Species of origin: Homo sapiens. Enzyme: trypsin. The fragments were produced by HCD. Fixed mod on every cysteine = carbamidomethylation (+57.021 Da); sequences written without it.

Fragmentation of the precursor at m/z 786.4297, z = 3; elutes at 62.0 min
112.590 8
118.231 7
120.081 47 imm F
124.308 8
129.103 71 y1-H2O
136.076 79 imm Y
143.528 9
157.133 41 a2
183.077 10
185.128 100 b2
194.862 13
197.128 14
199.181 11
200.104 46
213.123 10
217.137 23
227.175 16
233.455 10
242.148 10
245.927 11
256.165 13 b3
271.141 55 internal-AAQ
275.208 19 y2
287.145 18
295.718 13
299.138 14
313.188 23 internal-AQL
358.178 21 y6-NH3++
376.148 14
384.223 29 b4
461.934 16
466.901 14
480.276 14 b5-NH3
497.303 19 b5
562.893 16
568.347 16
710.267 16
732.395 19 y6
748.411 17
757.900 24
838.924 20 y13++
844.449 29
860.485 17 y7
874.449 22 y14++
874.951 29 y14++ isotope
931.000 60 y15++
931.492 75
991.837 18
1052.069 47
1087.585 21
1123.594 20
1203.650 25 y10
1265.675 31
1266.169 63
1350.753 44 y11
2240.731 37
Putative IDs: {"IAAQLLAYYFTELKDDQVKK": "99%"}
Formula: C110H173N25O32
Calculated mass: 2356.2678 Da
Cleavages seen: 11 of 19
Species: Homo sapiens
Order not fixed by the main ion series: I1-A2, T11-L13, D15-V18